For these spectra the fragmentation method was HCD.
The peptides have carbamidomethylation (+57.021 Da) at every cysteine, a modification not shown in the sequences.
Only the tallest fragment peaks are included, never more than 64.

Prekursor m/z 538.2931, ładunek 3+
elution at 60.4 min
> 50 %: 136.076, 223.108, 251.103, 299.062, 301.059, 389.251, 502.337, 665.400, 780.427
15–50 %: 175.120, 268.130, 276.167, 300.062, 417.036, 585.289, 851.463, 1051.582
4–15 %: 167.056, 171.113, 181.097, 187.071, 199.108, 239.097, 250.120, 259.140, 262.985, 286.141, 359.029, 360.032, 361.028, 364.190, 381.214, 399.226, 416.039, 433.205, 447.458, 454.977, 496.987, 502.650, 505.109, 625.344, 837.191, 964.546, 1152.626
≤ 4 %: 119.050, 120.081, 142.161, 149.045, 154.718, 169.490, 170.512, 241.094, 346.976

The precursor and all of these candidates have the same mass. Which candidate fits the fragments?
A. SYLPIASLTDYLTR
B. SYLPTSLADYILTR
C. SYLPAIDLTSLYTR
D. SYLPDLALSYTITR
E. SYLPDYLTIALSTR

The peptide is SYLPTSLADYILTR (B).

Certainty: 99%
Peak identities: y3 at 389.251; a2 at 223.108; b2 at 251.103; y5 at 665.400; y6 at 780.427; Y immonium at 136.076; y4 at 502.337; y7 at 851.463; int PTSLAD at 585.289; y2 at 276.167; y9 at 1051.582; y1 at 175.120; int PTS-H2O at 268.130; b3 at 364.190; y2-NH3 at 259.140; y10 at 1152.626; y8 at 964.546; int PT-CO at 171.113; int PT at 199.108; int LPTS at 399.226; y11++ at 625.344; int PTS at 286.141; int PT-H2O at 181.097; int AD at 187.071